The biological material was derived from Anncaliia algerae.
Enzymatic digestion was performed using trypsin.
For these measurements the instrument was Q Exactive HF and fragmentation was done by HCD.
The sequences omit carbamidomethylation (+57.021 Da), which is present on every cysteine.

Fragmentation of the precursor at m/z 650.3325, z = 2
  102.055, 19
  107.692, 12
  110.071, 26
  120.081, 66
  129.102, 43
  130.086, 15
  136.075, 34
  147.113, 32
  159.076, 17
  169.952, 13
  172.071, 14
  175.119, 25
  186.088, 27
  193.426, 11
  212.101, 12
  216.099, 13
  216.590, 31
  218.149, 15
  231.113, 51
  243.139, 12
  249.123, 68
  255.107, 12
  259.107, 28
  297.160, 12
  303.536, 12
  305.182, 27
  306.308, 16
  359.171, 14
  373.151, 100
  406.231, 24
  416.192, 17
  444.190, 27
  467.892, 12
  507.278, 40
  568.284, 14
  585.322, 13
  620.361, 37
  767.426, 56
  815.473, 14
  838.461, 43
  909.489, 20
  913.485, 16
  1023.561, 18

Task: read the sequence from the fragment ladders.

Neutral mass 1298.650 Da (precursor m/z 650.3325, 2+).

y series, reading in from the C-terminus, initial value water plus a proton (19.018):
y1 147.113: +128.095 = K
y2 218.149: +71.036 = A
y3 305.182: +87.033 = S
y4 406.231: +101.049 = T
y5 507.278: +101.047 = T
y6 620.361: +113.083 = L/I
y7 767.426: +147.065 = F
y8 838.461: +71.035 = A
y9 909.489: +71.028 = A
From the final y ion to the whole peptide (MH+): 390.17 = a gap of unknown composition

Combined: [390.17 Da]AAFLTTSAK. These steps give only the mass of each gap. L = Leu or Ile.

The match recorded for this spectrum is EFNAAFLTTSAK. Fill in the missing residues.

The gap of 390.17 is EFN, calculated 390.154.
Its calculated mass is 1298.651 Da, and the precursor gives 1298.650.

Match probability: 0.99
What each peak is: a1 102.055; F immonium 120.081; y1-H2O 129.102; y1-NH3 130.086; y1 147.113; internal SA 159.076; internal NA 186.088; y2 218.149; a2 249.123; b2-H2O 259.107; y3 305.182; b3-H2O 373.151; y4 406.231; b4-H2O 444.190; y5 507.278; y6 620.361; y7 767.426; y8 838.461; y9 909.489; y10 1023.561